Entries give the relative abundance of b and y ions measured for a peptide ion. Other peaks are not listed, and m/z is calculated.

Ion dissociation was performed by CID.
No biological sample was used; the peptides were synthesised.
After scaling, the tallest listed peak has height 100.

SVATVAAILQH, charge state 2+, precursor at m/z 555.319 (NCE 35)
156.077 1 y1
187.108 9 b2
258.145 5 b3
284.135 9 y2
359.193 9 b4
376.227 1 y7^2+
397.219 58 y3
426.751 1 y8^2+
458.261 24 b5
462.269 13 y9^2+
510.303 44 y4
529.298 19 b6
581.341 45 y5
600.335 16 b7
652.378 100 y6
713.419 23 b8
751.446 19 y7
826.503 12 b9
852.494 15 y8
923.531 34 y9
954.562 4 b10

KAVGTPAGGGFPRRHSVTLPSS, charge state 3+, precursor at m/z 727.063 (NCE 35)
229.142 1 b5^2+
290.135 2 y3
299.208 2 b3
313.187 1 b7^2+
356.229 1 b4
370.208 1 b9^2+
403.219 1 y4
414.217 1 y8^2+
457.277 3 b5
472.253 1 b11^2+
492.267 1 y9^2+
504.266 1 y5
554.330 1 b6
570.318 1 y10^2+
598.830 2 b13^2+
618.844 3 y11^2+
625.367 4 b7
676.881 2 b14^2+
682.388 3 b8
690.367 2 y7
692.378 9 y12^2+
720.889 6 y13^2+
739.410 1 b9
745.410 1 b15^2+
749.400 1 y14^2+
777.910 2 y15^2+
796.431 1 b10
813.429 2 y16^2+
827.426 1 y8
861.955 75 y17^2+
888.984 1 b18^2+
912.479 12 y18^2+
940.990 67 y19^2+
943.500 1 b11
945.526 4 b19^2+
983.527 2 y9
990.524 86 y20^2+
1026.043 100 y21^2+
1037.569 1 b21^2+
1040.552 1 b12
1139.628 1 y10
1196.653 1 b13

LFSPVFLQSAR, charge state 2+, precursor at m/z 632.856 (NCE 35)
246.156 1 y2
261.160 18 b2
287.669 1 y5^2+
333.188 8 y3
348.192 25 b3
361.203 1 y6^2+
410.737 2 y7^2+
445.245 1 b4
459.264 42 y8^2+
461.247 14 y4
502.780 100 y9^2+
544.313 8 b5
574.331 13 y5
576.314 4 y10^2+
691.381 7 b6
721.399 38 y6
804.465 7 b7
820.468 7 y7
917.520 76 y8
932.524 6 b8
1004.552 77 y9
1019.556 2 b9
1090.593 2 b10
1151.621 1 y10

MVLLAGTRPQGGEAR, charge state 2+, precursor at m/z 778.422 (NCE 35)
231.116 6 b2
246.156 39 y2
344.200 18 b3
357.680 2 y7^2+
375.199 2 y3
421.749 1 b8^2+
432.220 2 y4
435.731 3 y8^2+
457.284 6 b4
470.276 1 b9^2+
486.254 3 y9^2+
489.242 8 y5
514.765 3 y10^2+
528.321 3 b5
534.305 1 b10^2+
550.284 5 y11^2+
585.343 4 b6
591.327 2 b12^2+
606.826 9 y12^2+
617.300 2 y6
663.368 8 y13^2+
686.391 4 b7
691.366 3 b14^2+
714.353 75 y7
842.492 36 b8
870.454 2 y8
939.544 2 b9
971.502 2 y9
1028.523 5 y10
1067.603 6 b10
1099.560 3 y11
1124.625 3 b11
1181.646 4 b12
1212.644 1 y12
1310.688 100 b13
1325.728 1 y13
1381.726 18 b14